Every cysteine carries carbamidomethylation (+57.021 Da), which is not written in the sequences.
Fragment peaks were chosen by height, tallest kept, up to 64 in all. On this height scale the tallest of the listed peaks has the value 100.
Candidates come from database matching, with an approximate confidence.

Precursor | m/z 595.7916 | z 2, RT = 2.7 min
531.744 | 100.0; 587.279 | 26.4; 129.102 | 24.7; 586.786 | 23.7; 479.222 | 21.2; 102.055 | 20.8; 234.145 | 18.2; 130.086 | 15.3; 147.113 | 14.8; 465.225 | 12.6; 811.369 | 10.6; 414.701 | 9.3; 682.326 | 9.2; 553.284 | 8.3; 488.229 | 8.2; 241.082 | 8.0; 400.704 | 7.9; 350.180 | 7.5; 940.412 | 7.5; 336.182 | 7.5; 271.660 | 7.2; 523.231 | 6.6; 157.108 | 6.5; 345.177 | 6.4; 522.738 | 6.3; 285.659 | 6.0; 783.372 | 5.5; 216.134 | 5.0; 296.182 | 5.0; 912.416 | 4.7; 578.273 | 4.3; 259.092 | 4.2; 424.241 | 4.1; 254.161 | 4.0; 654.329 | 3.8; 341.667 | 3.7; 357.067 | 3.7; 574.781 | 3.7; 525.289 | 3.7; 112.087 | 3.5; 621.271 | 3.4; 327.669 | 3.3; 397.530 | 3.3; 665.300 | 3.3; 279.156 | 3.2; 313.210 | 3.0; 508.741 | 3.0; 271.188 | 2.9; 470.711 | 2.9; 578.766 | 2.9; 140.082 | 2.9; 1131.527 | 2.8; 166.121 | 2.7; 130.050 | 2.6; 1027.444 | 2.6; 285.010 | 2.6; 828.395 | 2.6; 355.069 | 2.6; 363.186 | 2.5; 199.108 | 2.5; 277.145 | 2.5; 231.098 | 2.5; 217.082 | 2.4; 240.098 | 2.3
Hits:
1) RRQEEEESK (secure)
Error: -0.1 ppm
Bond coverage: 6 of 8
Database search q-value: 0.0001
Identified fragments:
- E immonium, 102.055
- R-NH3 immonium, 112.087
- y1-H2O, 129.102
- y1-NH3, 130.086
- y1, 147.113
- y2-H2O, 216.134
- internal ES, 217.082
- internal EE-CO, 231.098
- y2, 234.145
- internal EE-H2O, 241.082
- internal EE, 259.092
- b4-NH3++, 277.145
- b4++, 285.659
- b2-NH3, 296.182
- b2, 313.210
- b5-NH3++, 341.667
- y3-H2O, 345.177
- b5++, 350.180
- y3, 363.186
- b6++, 414.701
- b3-NH3, 424.241
- b7-NH3++, 470.711
- b7++, 479.222
- y8-H2O++, 508.741
- b8++, 522.738
- b4-NH3, 553.284
- precursor-H2O++, 586.786
- precursor-NH3++, 587.279
- y5, 621.271
- b5-NH3, 682.326
- b6-NH3, 811.369
- b6, 828.395
- b7-NH3, 940.412
- b8-NH3, 1027.444

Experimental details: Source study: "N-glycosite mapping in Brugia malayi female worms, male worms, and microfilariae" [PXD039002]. Source species: Brugia malayi. Protein cleavage by trypsin. Spectrometer: Q Exactive.